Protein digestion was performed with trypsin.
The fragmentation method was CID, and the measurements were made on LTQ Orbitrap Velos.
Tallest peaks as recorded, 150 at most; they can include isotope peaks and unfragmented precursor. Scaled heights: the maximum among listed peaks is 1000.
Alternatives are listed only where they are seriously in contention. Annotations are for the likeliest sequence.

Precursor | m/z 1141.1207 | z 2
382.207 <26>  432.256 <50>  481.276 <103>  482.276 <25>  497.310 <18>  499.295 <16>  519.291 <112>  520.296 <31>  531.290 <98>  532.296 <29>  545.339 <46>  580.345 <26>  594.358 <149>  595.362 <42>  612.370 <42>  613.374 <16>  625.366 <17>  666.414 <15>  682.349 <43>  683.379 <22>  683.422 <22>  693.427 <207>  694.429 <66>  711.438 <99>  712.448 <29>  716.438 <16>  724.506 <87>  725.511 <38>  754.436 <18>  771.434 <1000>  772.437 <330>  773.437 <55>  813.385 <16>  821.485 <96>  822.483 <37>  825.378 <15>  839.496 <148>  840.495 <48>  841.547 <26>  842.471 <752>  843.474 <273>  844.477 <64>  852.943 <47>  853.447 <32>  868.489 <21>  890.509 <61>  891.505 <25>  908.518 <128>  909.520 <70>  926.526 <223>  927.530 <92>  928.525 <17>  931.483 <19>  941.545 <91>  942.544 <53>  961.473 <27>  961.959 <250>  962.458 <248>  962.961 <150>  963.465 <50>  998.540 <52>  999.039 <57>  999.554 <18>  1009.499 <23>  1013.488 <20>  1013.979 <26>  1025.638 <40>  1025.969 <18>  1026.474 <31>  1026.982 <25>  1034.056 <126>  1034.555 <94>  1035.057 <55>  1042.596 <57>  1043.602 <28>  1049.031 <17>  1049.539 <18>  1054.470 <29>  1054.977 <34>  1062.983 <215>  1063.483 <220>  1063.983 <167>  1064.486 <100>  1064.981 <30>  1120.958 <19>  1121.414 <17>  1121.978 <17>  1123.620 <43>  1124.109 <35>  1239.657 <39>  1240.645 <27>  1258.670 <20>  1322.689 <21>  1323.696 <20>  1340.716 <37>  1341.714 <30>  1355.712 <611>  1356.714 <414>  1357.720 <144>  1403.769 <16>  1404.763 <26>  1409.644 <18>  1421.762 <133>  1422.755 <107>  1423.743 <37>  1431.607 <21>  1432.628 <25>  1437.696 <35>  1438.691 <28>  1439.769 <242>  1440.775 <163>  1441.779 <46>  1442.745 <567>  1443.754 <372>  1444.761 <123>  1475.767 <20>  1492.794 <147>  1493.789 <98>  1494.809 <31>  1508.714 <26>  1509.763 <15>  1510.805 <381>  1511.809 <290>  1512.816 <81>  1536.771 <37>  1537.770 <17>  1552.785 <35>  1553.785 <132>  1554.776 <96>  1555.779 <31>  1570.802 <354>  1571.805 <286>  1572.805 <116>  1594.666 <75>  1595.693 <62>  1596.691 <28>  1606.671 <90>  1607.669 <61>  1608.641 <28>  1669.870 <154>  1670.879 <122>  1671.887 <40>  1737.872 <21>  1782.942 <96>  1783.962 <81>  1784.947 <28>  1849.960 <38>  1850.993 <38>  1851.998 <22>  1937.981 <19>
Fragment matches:
| m/z | ion |
|---|---|
| 432.256 | y4+ |
| 545.339 | y5+ |
| 771.434 | y7+ |
| 842.471 | y8+ |
| 941.545 | y9+ |
| 1042.596 | y10+ |
| 1258.670 | y12+ |
| 1355.712 | y13+ |
| 1442.745 | y14+ |
| 1570.802 | y15+ |
| 1669.870 | y16+ |
| 1782.942 | y17+ |
| 998.540 | y20++ |
| 1034.056 | y21++ |
| 612.370 | b7+ |
| 711.438 | b8+ |
| 839.496 | b9+ |
| 926.526 | b10+ |
| 1239.657 | b13+ |
| 1439.769 | b15+ |
| 1510.805 | b16+ |
| 1240.645 | y12-H2O+ |
| 1552.785 | y15-H2O+ |
| 1553.785 | y15-NH3+ |
| 382.207 | b5-H2O+ |
| 481.276 | b6-H2O+ |
| 594.358 | b7-H2O+ |
| 693.427 | b8-H2O+ |
| 821.485 | b9-H2O+ |
| 908.518 | b10-H2O+ |
| 1322.689 | b14-H2O+ |
| 1421.762 | b15-H2O+ |
| 1492.794 | b16-H2O+ |
| 482.276 | b6-H2O+ 13C |
| 595.362 | b7-H2O+ 13C |
| 613.374 | b7+ 13C |
| 694.429 | b8-H2O+ 13C |
| 712.448 | b8+ 13C |
| 772.437 | y7+ 13C |
| 773.437 | y7+ 13C2 |
| 822.483 | b9-H2O+ 13C |
| 840.495 | b9+ 13C |
| 843.474 | y8+ 13C |
| 844.477 | y8+ 13C2 |
| 909.520 | b10-H2O+ 13C |
| 927.530 | b10+ 13C |
| 928.525 | b10+ 13C2 |
| 942.544 | y9+ 13C |
| 999.039 | y20++ 13C |
| 1034.555 | y21++ 13C |
| 1035.057 | y21++ 13C2 |
| 1043.602 | y10+ 13C |
| 1323.696 | b14-H2O+ 13C |
| 1356.714 | y13+ 13C |
| 1357.720 | y13+ 13C2 |
| 1422.755 | b15-H2O+ 13C |
| 1440.775 | b15+ 13C |
| 1441.779 | b15+ 13C2 |
| 1443.754 | y14+ 13C |
| 1444.761 | y14+ 13C2 |
| 1493.789 | b16-H2O+ 13C |
| 1511.809 | b16+ 13C |
| 1512.816 | b16+ 13C2 |
| 1554.776 | y15-NH3+ 13C |
| 1555.779 | y15-NH3+ 13C2 |
| 1571.805 | y15+ 13C |
| 1572.805 | y15+ 13C2 |
| 1670.879 | y16+ 13C |
| 1671.887 | y16+ 13C2 |
Candidates:
1. TIAGGVLVQSPDTTVAPEISGLR, 99%
Formula: C99H169N27O34; Precursor error: -2.5 ppm; Explained intensity: 73%; Bonds covered: 14 of 22; Observed mass: 2280.227 Da; Order not shown by the fragments: T1-I2, G4-V6, D12-T13, P17-E18, S20-R23